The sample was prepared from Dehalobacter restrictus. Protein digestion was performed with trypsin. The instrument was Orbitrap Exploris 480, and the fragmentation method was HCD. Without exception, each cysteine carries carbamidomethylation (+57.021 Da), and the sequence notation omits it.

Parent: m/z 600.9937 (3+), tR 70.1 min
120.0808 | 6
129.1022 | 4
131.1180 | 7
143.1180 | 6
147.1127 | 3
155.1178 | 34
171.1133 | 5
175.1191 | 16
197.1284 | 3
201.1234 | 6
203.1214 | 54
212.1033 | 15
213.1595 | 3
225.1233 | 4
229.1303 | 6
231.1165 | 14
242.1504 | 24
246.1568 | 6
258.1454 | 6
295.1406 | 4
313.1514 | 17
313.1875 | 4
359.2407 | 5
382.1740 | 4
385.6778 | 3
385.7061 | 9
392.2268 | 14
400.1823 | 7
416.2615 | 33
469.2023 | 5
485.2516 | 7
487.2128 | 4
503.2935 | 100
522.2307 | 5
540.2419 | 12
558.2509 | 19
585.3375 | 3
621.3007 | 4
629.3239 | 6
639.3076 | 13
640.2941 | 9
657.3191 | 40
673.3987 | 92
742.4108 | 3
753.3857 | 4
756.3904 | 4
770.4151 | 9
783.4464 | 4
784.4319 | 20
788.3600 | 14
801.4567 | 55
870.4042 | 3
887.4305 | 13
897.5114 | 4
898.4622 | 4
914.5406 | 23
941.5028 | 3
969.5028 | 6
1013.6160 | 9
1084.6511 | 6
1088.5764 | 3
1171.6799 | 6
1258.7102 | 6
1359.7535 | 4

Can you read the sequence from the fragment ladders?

Given a precursor m/z of 600.9937 and a charge of 3+, the neutral mass equals 1799.959 Da.

y series, C-terminal residue first, counted from water plus a proton (19.018):
y1 175.1191: +156.1013 = R
y2 246.1568: +71.0377 = A
y3 359.2407: +113.0839 = L/I
y4 416.2615: +57.0208 = G
y5 503.2935: +87.0320 = S
y7 673.3987: +170.1052 = maybe A + V, or G + L/I; order not shown
y8 801.4567: +128.0580 = Q
y9 914.5406: +113.0839 = L/I
y10 1013.6160: +99.0754 = V
y11 1084.6511: +71.0351 = A
y12 1171.6799: +87.0288 = S
y13 1258.7102: +87.0303 = S
y14 1359.7535: +101.0433 = T
From the final y ion to the full peptide (MH+): 441.21 = residues not identified by this step

b ions read from the N-terminal end; the starting point is a proton (1.007):
b2 231.1165: +230.1092 = maybe E + T, or M + V; order not shown
b(n) 788.3600: +557.2435 = residues not identified by this step
b(n) 887.4305: +99.0705 = V

b 231.1165 plus y 1359.7535 differs from the neutral mass plus two protons by 211.10 = maybe N + P; order not shown

That gives <230.1092><211.10>TSSAVLQ<170.1052>SGLAR; these steps do not settle the rest. L = Leu or Ile.

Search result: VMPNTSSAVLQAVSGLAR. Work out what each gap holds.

VM accounts for the 230.1092 gap (calc. 230.109).
PN accounts for the 211.10 gap (calc. 211.096).
AV accounts for the 170.1052 gap (calc. 170.106).
Whole peptide: calculated 1799.956 Da, measured 1799.959.

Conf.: 99%
Matched peaks: 175.1191 = y1, 246.1568 = y2, 359.2407 = y3, 416.2615 = y4, 503.2935 = y5, 673.3987 = y7, 801.4567 = y8, 914.5406 = y9, 1013.6160 = y10, 1084.6511 = y11, 1171.6799 = y12, 1258.7102 = y13, 1359.7535 = y14, 231.1165 = b2, 788.3600 = b8, 887.4305 = b9, 229.1303 = y2-NH3, 585.3375 = y6-NH3, 783.4464 = y8-H2O, 784.4319 = y8-NH3, 392.2268 = y8-H2O(2+), 897.5114 = y9-NH3, 870.4042 = b9-NH3, 203.1214 = a2, 143.1180 = AV-CO internal, 171.1133 = AV internal, 212.1033 = PN internal, 213.1595 = VL internal, 242.1504 = LQ internal, 258.1454 = SAV internal, 295.1406 = PNT-H2O internal, 313.1514 = PNT internal, 313.1875 = LQA internal, 400.1823 = PNTS internal, 487.2128 = PNTSS internal, 558.2509 = PNTSSA internal